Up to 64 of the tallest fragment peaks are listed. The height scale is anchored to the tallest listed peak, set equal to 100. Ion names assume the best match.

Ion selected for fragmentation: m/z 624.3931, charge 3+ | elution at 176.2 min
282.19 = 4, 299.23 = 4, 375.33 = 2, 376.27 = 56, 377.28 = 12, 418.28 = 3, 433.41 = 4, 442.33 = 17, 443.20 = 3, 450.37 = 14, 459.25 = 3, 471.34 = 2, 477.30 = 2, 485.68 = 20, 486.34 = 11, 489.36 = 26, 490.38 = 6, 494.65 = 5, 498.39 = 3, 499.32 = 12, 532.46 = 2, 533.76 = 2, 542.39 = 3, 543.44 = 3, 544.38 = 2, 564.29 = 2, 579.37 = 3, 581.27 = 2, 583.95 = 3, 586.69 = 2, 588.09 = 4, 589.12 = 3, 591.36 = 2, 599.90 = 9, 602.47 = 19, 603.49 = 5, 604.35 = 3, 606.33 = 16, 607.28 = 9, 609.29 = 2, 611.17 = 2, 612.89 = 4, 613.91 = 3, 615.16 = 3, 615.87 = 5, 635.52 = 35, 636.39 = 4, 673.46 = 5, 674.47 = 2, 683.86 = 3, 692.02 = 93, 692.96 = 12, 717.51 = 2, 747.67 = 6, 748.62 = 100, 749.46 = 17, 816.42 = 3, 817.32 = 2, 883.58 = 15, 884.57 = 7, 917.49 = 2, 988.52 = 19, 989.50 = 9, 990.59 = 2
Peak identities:
- y_1+, 376.27
- y_1+ isotope, 377.28
- b_2+, 418.28
- y_6++, 442.33
- b_6-H2O++, 450.37
- b_6++, 459.25
- y_2-H2O+, 471.34
- b_7-H2O++, 485.68
- y_2+, 489.36
- y_2+ isotope, 490.38
- b_8++, 543.44
- b_9++, 599.90
- y_3+, 602.47
- y_3+ isotope, 603.49
- b_10++, 635.52
- y_4+, 673.46
- y_4+ isotope, 674.47
- b_11++, 692.02
- b_4+, 717.51
- b_12++, 748.62
- b_5+, 816.42
- b_5+ isotope, 817.32
- y_6+, 883.58
- y_6+ isotope, 884.57
- b_6+, 917.49
- b_7+, 988.52
- b_7+ isotope, 989.50
Sequence: (tmt)-MGLWVTAPIALLK(tmt)
Confidence in the match: confident
Modified residues: a TMT 6/10/11-plex tag on the N-terminus and a TMT 6/10/11-plex tag on K13
Chemical formula: C84[13C]8H153N17[15N]2O19S
Calculated mass: 1870.1520 Da
Error: +2.9 ppm
Share of listed intensity explained: 74%
Bond coverage: 10 of 12
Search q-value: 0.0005
Measured neutral mass: 1870.157 Da

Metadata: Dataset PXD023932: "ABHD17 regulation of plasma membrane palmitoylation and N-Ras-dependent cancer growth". Organism(s): Homo sapiens. The proteins underwent trypsin digestion. Fragmentation = CID. MS2 resolution: low (0.5 m/z tolerance).